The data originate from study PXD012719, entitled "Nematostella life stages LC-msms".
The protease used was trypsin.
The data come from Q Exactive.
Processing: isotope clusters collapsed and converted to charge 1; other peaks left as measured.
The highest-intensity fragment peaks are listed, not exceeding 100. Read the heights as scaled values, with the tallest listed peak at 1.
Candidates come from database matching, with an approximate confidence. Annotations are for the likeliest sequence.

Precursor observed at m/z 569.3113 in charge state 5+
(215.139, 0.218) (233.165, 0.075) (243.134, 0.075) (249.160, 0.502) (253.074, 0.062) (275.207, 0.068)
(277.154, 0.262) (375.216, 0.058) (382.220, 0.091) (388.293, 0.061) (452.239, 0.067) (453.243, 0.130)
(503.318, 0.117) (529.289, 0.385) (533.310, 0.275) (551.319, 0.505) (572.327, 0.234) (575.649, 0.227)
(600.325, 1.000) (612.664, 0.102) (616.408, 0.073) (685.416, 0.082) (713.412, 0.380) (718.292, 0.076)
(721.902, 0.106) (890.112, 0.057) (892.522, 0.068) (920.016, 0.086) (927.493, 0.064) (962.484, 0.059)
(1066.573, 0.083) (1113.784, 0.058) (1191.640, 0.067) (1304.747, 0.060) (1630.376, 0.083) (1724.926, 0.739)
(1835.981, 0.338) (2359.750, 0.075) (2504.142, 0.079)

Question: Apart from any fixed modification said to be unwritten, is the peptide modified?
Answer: No modification to report.

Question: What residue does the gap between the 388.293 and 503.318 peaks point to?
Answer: Taking the difference yields 115.025, in agreement with aspartate (D), residue mass 115.027.

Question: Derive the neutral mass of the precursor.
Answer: With 1.00728 as the proton mass, (m/z − 1.00728) × 5 = 2841.520 Da.

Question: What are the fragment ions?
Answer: 275.21 y2, 388.29 y3, 503.32 y4, 616.41 y5, 892.52 y7, 1304.75 y11, 1724.93 y14, 575.65 y14^3, 927.49 y15^2, 382.22 b4, 529.29 b5, 600.33 b6, 713.41 b7, 1835.98 y15-H2O, 572.33 a6, 685.42 a7, 215.14 int LE-CO, 243.13 int LE, 249.16 int IY-CO, 277.15 int IY

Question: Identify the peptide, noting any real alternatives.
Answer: RPGAFAIYLEPWHADILEFLDLKK, confident